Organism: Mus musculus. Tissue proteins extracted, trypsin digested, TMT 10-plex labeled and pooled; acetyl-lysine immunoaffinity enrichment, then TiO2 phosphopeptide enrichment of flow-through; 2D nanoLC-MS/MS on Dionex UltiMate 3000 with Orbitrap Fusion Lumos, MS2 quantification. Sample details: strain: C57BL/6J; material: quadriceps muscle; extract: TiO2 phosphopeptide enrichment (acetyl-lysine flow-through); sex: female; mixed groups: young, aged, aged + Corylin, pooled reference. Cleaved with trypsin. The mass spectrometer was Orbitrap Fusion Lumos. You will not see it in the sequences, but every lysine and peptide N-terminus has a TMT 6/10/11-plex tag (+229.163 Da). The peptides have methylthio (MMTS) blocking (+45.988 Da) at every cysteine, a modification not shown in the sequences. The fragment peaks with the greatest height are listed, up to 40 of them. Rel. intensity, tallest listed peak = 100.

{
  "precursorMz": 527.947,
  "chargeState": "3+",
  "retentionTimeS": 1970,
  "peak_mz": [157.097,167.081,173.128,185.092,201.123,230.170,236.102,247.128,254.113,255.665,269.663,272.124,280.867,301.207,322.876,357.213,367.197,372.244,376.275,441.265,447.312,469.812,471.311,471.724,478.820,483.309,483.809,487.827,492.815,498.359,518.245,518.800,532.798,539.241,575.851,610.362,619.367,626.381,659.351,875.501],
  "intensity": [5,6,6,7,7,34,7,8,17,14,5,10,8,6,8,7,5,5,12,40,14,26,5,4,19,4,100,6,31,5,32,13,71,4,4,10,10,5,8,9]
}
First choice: AAS[Phospho]PAKPSSLD
Confidence: 99%
Next best: none close
Intensity explained: 65% | Cleavages seen: 6 of 10 | From protein: Synaptopodin (Synpo, Q8CC35) | Neutral mass: 1580.819 Da | Peptide ends: one end was not made by the enzyme
Fragment annotation: y2 = 247.128 | y5 = 518.245 | y6 = 875.501 | b1 = 301.207 | b2 = 372.244 | b3 = 539.241 | b6²⁺ = 532.798 | b3-H3PO4 = 441.265 | b6-H3PO4²⁺ = 483.809 | b8-H3PO4²⁺ = 575.851 | b9-H3PO4²⁺ = 619.367 | b9-H2O²⁺ = 659.351 | internal PS-CO = 157.097 | internal PS-H2O = 167.081 | internal SL-CO = 173.128 | internal PS = 185.092 | internal SL = 201.123 | internal PSS-H2O = 254.113 | internal PSS = 272.124 | tag ion = 230.170